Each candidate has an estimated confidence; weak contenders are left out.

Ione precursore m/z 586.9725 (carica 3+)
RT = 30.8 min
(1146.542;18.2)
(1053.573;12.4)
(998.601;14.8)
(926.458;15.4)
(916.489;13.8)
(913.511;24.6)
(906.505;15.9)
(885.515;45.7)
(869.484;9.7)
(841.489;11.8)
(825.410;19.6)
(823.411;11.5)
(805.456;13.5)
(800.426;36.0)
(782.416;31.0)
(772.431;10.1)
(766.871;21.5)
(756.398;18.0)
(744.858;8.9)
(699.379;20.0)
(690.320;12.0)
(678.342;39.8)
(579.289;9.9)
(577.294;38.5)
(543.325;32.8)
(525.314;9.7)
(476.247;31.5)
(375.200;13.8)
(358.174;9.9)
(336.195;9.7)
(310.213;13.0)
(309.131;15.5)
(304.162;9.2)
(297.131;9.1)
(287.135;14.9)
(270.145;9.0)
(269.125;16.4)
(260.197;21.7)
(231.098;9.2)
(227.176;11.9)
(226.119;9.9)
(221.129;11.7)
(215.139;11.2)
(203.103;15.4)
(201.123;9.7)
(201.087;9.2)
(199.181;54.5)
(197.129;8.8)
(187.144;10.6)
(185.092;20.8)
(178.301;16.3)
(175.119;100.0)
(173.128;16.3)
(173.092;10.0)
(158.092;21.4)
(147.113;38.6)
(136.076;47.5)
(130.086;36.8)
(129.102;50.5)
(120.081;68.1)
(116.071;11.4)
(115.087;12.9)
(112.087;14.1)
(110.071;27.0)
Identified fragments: y1 +R 175.119, y2 +E 304.162, y3 +A 375.200, y4 +T 476.247, y5 +T 577.294, y6 +T 678.342, y7 +F 825.410, y8 +T 926.458, y10 +GY 1146.542, y13 2+ +TER 766.871, y14 2+ +L 823.411, b2 +IL 227.176, y1-NH3 158.092, y2-NH3 287.135, y3-NH3 358.174, b3-H2O 310.213, b8-H2O 916.489, a2 199.181, int(TA) 173.092, int(TT-H2O) 185.092, int(LT-CO) 187.144, int(LT-H2O) 197.129, int(AE) 201.087, int(TT) 203.103, int(LT) 215.139, int(TE) 231.098, R-NH3 immonium 112.087, F immonium 120.081, Y immonium 136.076
Best candidate: ILTERGYTFTTTAER (99%)
Molecular formula: C77H123N21O26
Monoisotopic mass: 1757.8948 Da
Mass error: +0.5 ppm
Share of listed intensity explained: 51%
Bonds covered: 11 of 14
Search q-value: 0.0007
Order taken from the database: T3-R5, G6-Y7

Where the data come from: Sample: Scylla paramamosain. The protease here was trypsin. Tandem mass spectra were obtained on Orbitrap Fusion Lumos by means of HCD fragmentation.